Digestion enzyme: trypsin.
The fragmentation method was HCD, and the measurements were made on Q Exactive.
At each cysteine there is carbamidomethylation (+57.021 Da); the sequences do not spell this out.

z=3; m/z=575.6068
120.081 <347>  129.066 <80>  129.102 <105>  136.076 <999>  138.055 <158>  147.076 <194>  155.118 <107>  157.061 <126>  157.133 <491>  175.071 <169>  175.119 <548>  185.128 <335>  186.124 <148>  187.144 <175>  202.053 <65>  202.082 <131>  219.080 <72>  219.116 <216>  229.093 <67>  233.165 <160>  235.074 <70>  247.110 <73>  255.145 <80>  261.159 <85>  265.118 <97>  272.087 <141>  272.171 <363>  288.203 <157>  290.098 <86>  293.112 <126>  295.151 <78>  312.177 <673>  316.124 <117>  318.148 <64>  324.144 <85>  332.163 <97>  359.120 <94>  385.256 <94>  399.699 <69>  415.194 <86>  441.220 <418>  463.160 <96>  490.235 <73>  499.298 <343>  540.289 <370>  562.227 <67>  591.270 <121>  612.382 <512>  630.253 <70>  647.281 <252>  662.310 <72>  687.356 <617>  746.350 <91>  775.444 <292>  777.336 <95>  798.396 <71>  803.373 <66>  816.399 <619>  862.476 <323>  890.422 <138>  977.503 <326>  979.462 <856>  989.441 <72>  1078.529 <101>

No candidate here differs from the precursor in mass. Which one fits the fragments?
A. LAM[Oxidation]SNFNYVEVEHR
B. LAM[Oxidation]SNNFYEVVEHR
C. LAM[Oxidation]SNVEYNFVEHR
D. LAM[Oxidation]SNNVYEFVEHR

D fits best. The b and y ions that match come to 6 for A, 8 for B, 7 for C and 13 for D.

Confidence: confident
Annotation:
mz,ion
136.076,Imm-Y
979.462,y7
312.177,y2
816.399,y6
687.356,y5
175.119,y1
157.133,a2
441.220,y3
540.289,y4
120.081,Imm-F
185.128,b2
647.281,b6
202.082,int. SN
293.112,int. YE
316.124,int. SNN
1078.529,y8
332.163,b3
265.118,int. YE-CO
463.160,int. M[Oxidation]SNN
746.350,b7
415.194,int. SNNV
295.151,y2-NH3
490.235,y7++
219.080,int. AM[Oxidation]
798.396,y6-H2O
235.074,int. M[Oxidation]S
630.253,b6-NH3
399.699,y6-H2O++
229.093,int. NN
Another precursor seems to contribute: SSDSYLNIPR (2+, m/z 576.29): b2 175.071, y2 272.171, b3 290.098, y3 385.256, y4 499.298, y5 612.382, y6 775.444, y7 862.476, y8 977.503